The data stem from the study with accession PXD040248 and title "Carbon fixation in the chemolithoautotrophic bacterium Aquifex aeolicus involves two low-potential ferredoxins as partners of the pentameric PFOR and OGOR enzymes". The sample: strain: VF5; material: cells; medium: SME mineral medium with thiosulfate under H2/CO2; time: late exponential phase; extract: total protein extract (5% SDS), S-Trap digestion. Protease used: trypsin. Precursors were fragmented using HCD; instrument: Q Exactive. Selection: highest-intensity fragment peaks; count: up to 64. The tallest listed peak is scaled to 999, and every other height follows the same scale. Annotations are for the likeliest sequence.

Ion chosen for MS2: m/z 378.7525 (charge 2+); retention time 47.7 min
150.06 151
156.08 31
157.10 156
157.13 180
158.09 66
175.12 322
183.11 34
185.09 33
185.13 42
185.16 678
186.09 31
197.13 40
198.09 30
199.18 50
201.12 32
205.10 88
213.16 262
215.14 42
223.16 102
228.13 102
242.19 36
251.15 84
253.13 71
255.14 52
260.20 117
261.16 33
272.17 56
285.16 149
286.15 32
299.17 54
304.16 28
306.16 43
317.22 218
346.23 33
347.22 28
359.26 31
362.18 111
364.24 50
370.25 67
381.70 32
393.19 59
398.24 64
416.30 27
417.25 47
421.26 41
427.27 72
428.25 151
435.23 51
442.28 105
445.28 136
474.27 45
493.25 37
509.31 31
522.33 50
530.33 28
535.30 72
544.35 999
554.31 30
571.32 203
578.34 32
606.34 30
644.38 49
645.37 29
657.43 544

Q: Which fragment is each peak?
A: 260.20: y2; 317.22: y3; 445.28: y4; 544.35: y5; 657.43: y6; 213.16: b2; 242.19: y2-H2O; 427.27: y4-H2O; 428.25: y4-NH3; 185.16: a2; 158.09: internal QG-CO; 186.09: internal QG; 228.13: internal VQ; 285.16: internal VQG; 299.17: internal QGL; 398.24: internal LVQG

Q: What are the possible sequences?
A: VLVQGLK
Assignment confidence: very strong

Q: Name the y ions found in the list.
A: y2, y3, y4, y5 and y6.

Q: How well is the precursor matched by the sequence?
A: Expected m/z 378.7525; deviation -0.1 ppm.

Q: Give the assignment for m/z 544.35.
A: Assignment for m/z 544.35: y5, i.e. the last 5 residues (VQGLK), charge 1+.